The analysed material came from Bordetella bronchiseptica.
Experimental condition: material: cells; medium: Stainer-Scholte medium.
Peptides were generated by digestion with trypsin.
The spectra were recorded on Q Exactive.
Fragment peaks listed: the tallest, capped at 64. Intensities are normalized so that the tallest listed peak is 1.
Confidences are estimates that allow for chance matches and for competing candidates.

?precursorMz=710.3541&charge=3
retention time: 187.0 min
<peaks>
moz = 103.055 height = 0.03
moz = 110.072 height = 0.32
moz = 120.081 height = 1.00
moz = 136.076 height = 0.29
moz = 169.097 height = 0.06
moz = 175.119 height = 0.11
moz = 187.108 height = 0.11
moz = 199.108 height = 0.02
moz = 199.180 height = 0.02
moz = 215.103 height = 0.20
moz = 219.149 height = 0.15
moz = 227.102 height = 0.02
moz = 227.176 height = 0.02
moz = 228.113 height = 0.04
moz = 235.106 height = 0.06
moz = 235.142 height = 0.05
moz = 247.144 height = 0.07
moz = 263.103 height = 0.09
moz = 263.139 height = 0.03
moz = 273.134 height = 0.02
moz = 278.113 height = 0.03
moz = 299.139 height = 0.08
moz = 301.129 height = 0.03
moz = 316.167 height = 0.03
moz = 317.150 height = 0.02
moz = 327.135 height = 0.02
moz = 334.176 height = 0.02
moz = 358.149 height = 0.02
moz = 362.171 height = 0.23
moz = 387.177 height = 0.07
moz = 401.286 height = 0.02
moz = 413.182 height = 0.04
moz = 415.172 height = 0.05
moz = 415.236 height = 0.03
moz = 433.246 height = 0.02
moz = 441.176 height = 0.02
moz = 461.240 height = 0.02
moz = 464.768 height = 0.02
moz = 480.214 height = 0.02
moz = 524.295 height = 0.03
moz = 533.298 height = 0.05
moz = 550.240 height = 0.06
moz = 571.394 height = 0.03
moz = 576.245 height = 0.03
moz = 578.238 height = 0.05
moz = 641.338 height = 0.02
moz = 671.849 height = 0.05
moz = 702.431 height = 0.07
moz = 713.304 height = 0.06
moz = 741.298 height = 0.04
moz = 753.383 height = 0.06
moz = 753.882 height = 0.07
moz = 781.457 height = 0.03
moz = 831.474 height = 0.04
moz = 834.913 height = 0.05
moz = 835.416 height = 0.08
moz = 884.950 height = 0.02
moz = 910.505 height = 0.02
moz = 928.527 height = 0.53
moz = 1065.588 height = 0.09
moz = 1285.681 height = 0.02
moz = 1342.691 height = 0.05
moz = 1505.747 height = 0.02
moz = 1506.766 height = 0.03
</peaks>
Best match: VDFVYYGGYHPEMGLLLR
Confidence in the match: 99%
Other contenders: -
Modifications: none
Formula: C101H145N23O26S
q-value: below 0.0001
Protein's organism: Bordetella bronchiseptica
Order not shown by the fragments: V1-D2, G8-Y9, G14-L15
Peak labels:
<peaks>
moz = 103.055 height = 0.03 label = n/a
moz = 110.072 height = 0.32 label = H immonium
moz = 120.081 height = 1.00 label = F immonium
moz = 136.076 height = 0.29 label = Y immonium
moz = 169.097 height = 0.06 label = n/a
moz = 175.119 height = 0.11 label = y1
moz = 187.108 height = 0.11 label = a2
moz = 199.108 height = 0.02 label = int. PE-CO
moz = 199.180 height = 0.02 label = int. LL-CO
moz = 215.103 height = 0.20 label = b2
moz = 219.149 height = 0.15 label = int. FV-CO
moz = 227.102 height = 0.02 label = int. PE
moz = 227.176 height = 0.02 label = int. LL
moz = 228.113 height = 0.04 label = n/a
moz = 235.106 height = 0.06 label = int. DF-CO
moz = 235.142 height = 0.05 label = int. VY-CO
moz = 247.144 height = 0.07 label = int. FV
moz = 263.103 height = 0.09 label = int. DF
moz = 263.139 height = 0.03 label = int. VY
moz = 273.134 height = 0.02 label = int. YH-CO
moz = 278.113 height = 0.03 label = int. YGG
moz = 299.139 height = 0.08 label = int. YY-CO
moz = 301.129 height = 0.03 label = int. YH
moz = 316.167 height = 0.03 label = n/a
moz = 317.150 height = 0.02 label = n/a
moz = 327.135 height = 0.02 label = int. YY
moz = 334.176 height = 0.02 label = a3
moz = 358.149 height = 0.02 label = int. GYH
moz = 362.171 height = 0.23 label = b3
moz = 387.177 height = 0.07 label = n/a
moz = 401.286 height = 0.02 label = y3
moz = 413.182 height = 0.04 label = n/a
moz = 415.172 height = 0.05 label = int. GGYH
moz = 415.236 height = 0.03 label = int. MGLL
moz = 433.246 height = 0.02 label = a4
moz = 441.176 height = 0.02 label = int. YYGG
moz = 461.240 height = 0.02 label = b4
moz = 464.768 height = 0.02 label = y8(2+)
moz = 480.214 height = 0.02 label = n/a
moz = 524.295 height = 0.03 label = y9-H2O(2+)
moz = 533.298 height = 0.05 label = y9(2+)
moz = 550.240 height = 0.06 label = n/a
moz = 571.394 height = 0.03 label = y5
moz = 576.245 height = 0.03 label = n/a
moz = 578.238 height = 0.05 label = n/a
moz = 641.338 height = 0.02 label = n/a
moz = 671.849 height = 0.05 label = y12(2+)
moz = 702.431 height = 0.07 label = y6
moz = 713.304 height = 0.06 label = n/a
moz = 741.298 height = 0.04 label = n/a
moz = 753.383 height = 0.06 label = y13(2+)
moz = 753.882 height = 0.07 label = y13(2+) isotope
moz = 781.457 height = 0.03 label = n/a
moz = 831.474 height = 0.04 label = y7
moz = 834.913 height = 0.05 label = y14(2+)
moz = 835.416 height = 0.08 label = y14(2+) isotope
moz = 884.950 height = 0.02 label = n/a
moz = 910.505 height = 0.02 label = n/a
moz = 928.527 height = 0.53 label = y8
moz = 1065.588 height = 0.09 label = y9
moz = 1285.681 height = 0.02 label = y11
moz = 1342.691 height = 0.05 label = y12
moz = 1505.747 height = 0.02 label = y13
moz = 1506.766 height = 0.03 label = n/a
</peaks>